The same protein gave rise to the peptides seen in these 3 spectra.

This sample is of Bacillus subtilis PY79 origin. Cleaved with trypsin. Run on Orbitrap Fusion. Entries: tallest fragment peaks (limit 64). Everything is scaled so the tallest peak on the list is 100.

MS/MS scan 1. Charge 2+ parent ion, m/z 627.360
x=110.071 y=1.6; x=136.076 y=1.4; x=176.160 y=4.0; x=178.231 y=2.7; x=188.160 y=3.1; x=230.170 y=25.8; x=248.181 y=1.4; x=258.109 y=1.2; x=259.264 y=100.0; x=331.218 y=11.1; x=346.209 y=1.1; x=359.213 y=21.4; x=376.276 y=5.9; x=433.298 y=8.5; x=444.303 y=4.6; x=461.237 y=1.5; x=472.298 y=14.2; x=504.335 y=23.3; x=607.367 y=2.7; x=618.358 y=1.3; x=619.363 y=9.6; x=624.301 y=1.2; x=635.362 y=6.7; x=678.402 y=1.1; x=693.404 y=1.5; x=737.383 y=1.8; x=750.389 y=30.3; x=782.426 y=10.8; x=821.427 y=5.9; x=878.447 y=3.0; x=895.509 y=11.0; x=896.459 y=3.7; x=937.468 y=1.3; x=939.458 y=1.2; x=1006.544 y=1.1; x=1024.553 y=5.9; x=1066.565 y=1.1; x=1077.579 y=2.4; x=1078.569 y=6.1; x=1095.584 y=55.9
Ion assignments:
376.276,y1
433.298,y2
504.335,y3
619.363,y4
782.426,y5
895.509,y6
359.213,b1
472.298,b2
635.362,b3
750.389,b4
821.427,b5
878.447,b6
331.218,a1
444.303,a2
607.367,a3
618.358,p-H2O^2
136.076,imm(Y)
230.170,tag ion
Proposed sequence: (tmt)-ELYDAGK(tmt)
Conf.: 99%

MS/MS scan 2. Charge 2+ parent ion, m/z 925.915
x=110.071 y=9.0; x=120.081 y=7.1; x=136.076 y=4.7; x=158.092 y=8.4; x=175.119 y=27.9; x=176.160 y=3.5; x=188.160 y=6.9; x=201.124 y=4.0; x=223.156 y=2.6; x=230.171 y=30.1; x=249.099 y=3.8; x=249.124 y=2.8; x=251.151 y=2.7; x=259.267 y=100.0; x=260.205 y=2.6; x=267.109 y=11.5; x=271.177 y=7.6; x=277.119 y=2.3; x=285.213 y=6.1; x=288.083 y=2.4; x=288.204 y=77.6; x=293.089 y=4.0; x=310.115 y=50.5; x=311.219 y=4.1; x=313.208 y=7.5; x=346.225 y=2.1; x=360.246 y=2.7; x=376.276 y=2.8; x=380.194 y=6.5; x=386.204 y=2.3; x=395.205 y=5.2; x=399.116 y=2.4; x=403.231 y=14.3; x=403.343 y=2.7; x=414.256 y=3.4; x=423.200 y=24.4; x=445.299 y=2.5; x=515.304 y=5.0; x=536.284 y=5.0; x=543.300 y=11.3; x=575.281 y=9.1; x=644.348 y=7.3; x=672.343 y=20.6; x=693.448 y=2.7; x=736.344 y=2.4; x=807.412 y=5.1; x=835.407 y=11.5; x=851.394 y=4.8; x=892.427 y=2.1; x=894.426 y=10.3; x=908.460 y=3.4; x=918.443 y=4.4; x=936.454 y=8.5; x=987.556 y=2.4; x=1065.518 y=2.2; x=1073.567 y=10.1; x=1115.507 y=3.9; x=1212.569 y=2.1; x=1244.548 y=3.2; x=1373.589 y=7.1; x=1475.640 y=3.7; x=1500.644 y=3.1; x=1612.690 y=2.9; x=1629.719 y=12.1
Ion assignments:
175.119,y1
288.204,y2
403.231,y3
575.281,y5
851.394,y7
1115.507,y9
1244.548,y10
1373.589,y11
736.344,b4
158.092,y1-NH3
271.177,y2-NH3
386.204,y3-NH3
414.256,b2-CH4SO
543.300,b3-CH4SO
672.343,b4-CH4SO
835.407,b5-CH4SO
936.454,b6-CH4SO
1212.569,b8-CH4SO
288.083,internal GDD
120.081,imm(F)
136.076,imm(Y)
230.171,tag ion
Proposed sequence: (tmt)-M(ox)TEEYTFEGDDLR
Conf.: 99%

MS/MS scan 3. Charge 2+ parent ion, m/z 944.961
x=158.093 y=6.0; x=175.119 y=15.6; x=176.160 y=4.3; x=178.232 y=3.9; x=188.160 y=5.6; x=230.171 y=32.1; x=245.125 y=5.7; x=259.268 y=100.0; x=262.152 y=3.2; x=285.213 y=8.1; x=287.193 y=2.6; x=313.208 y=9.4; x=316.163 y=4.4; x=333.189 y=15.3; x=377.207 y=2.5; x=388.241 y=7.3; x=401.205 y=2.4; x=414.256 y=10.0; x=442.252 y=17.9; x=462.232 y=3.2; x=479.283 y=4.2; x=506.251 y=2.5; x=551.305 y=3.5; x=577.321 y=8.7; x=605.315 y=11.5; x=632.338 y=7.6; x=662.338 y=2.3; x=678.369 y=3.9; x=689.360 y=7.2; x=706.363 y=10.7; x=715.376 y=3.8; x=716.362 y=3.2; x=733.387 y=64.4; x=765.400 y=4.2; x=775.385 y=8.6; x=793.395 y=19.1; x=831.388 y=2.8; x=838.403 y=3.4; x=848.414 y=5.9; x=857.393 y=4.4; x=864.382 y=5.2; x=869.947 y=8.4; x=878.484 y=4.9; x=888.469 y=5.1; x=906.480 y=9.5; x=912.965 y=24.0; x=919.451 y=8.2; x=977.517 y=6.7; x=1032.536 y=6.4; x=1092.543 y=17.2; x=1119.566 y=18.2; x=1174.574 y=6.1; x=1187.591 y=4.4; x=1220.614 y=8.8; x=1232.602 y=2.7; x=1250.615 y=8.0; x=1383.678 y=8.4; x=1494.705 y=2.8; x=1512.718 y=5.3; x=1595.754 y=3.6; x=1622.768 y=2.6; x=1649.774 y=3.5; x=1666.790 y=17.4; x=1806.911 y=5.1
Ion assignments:
175.119,y1
262.152,y2
333.189,y3
462.232,y4
632.338,y6
733.387,y7
848.414,y8
919.451,y9
1032.536,y10
1119.566,y11
1220.614,y12
1383.678,y13
1512.718,y14
377.207,b1
506.251,b2
857.393,b5
158.093,y1-NH3
245.125,y2-NH3
316.163,y3-NH3
715.376,y7-H2O
716.362,y7-NH3
831.388,y8-NH3
1494.705,y14-H2O
442.252,b2-CH4SO
605.315,b3-CH4SO
706.363,b4-CH4SO
793.395,b5-CH4SO
906.480,b6-CH4SO
977.517,b7-CH4SO
1092.543,b8-CH4SO
1250.615,b10-CH4SO
912.965,p-CH4SO^2
401.205,internal IADT
230.171,tag ion
Proposed sequence: (tmt)-M(ox)EYTSIADTGIEASR
Conf.: 99%

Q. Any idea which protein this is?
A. Aldo-keto reductase YhdN (yhdN, P80874).

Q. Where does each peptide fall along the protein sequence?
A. MEYTSIADTGIEASR (1-15), ELYDAGK (142-148), MTEEYTFEGDDLR (215-227).

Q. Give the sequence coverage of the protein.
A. 35 of 331 amino acid residues (11%).